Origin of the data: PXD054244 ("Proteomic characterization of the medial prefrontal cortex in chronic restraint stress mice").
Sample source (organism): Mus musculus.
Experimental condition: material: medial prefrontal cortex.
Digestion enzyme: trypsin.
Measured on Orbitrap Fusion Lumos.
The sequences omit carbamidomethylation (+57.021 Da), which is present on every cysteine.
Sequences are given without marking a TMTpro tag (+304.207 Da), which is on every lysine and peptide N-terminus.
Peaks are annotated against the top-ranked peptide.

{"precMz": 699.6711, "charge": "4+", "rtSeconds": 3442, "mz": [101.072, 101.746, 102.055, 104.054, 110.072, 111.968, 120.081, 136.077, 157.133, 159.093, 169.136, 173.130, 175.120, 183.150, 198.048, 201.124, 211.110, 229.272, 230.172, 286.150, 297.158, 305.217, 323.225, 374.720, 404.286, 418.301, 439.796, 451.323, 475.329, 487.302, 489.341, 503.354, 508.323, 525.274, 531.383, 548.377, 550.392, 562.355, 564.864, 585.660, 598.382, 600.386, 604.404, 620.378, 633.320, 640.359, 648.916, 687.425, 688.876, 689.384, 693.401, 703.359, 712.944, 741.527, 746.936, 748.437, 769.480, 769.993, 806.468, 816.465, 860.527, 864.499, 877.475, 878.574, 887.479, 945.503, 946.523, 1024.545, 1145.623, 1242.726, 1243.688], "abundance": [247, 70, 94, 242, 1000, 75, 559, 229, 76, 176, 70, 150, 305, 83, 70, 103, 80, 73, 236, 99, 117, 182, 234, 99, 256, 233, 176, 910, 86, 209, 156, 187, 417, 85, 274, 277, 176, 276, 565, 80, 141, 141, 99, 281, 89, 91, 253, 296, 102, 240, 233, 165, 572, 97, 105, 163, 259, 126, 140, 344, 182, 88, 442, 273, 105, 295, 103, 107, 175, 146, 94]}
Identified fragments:
| m/z | ion |
|---|---|
| 175.120 | y1 +R |
| 487.302 | y4 +ALQ |
| 600.386 | y5 +L |
| 687.425 | y6 +S |
| 816.465 | y7 +E |
| 945.503 | y8 +E |
| 1145.623 | y10 +SI |
| 418.301 | b1 +L |
| 531.383 | b2 +L |
| 741.527 | b4 +PL |
| 878.574 | b5 +H |
| 439.796 | b5++ |
| 508.323 | b6++ +H |
| 564.864 | b7++ +L |
| 648.916 | b9++ +PA |
| 712.944 | b10++ +Q |
| 769.480 | b11++ +L |
| 286.150 | y2-NH3 |
| 860.527 | b13-H2O++ |
| 173.130 | int. LS-CO |
| 201.124 | int. LS |
| 297.158 | int. PAQ |
| 101.072 | immonium Q |
| 102.055 | immonium E |
| 110.072 | immonium H |
| 305.217 | whole tag |
Best candidate: LLPLHHLPAQLLSIEESLALQR
How sure: 0.99
Formula: C122[13C]7H216N32[15N]2O34; Monoisotopic mass: 2794.6394 Da; Matched intensity: 47%; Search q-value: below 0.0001; Source protein: DNA-directed RNA polymerase II subunit GRINL1A (Polr2m, Q6P6I6); Location: 291-312; Protein's organism: Mus musculus; Residues whose order the peaks leave open: P3-L4, P8-A9, S13-I14, A19-Q21